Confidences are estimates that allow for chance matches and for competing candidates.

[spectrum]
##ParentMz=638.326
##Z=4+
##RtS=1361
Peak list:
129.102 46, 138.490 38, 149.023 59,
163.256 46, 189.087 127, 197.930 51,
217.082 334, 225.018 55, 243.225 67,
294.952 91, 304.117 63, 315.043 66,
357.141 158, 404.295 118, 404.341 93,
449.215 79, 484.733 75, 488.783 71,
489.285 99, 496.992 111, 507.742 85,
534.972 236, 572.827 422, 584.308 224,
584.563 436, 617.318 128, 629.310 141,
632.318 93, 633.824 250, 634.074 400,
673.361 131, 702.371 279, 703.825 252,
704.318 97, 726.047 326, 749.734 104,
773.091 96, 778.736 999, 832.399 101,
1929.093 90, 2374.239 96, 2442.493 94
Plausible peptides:
1. SESAASSTGKEDKQPAPGPVEKPPR: 90%
PTMs: none | Chemical formula: C107H176N32O40 | Bond coverage: 7 of 24 | Protein's organism: Homo sapiens | Precursor neutral mass: 2549.275 Da | Residues whose order the peaks leave open: S1-E2, S7-Q14, P15-A16, P17-R25
Interpreted peaks:
y9²⁺ 488.783
y11²⁺ 572.827
y19³⁺ 673.361
y20³⁺ 702.371
y21³⁺ 726.047
y22³⁺ 749.734
y23³⁺ 778.736
y23⁴⁺ 584.308
b2 217.082
b3 304.117
b14²⁺ 703.825
b4-H2O 357.141
a2 189.087
p-H2O⁴⁺ 633.824
p-NH3⁴⁺ 634.074
y23⁴⁺ 13C 584.563

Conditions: The origin of the sample is Homo sapiens. enzyme=trypsin. Acquired with HCD fragmentation.